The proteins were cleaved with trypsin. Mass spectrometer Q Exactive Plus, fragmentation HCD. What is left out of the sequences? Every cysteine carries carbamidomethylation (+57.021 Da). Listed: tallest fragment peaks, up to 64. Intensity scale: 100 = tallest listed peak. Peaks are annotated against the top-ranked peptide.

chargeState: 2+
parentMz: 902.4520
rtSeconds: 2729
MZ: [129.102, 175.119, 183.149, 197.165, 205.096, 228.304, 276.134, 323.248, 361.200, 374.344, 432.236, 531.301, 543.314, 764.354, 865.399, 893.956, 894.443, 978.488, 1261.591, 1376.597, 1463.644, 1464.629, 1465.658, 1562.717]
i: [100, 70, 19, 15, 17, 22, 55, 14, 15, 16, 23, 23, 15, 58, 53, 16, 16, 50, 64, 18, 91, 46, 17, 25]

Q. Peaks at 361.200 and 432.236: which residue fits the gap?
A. A residue mass of 71.037, that of alanine (A), matches the observed gap of 71.036.

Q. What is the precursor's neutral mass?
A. The expression (m/z − 1.00728) × 2 evaluates to 1802.889 Da.

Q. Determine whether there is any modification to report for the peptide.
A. None to report.

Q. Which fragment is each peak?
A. 175.119 (y1); 323.248 (b3-18); 361.200 (y2); 432.236 (y3); 531.301 (y4); 543.314 (b5); 1261.591 (y11); 1463.644 (y13); 1562.717 (y14)

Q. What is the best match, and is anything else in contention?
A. KIVSDGNGMNAWVAWR
Est. probability: 0.99
Other contenders: nothing close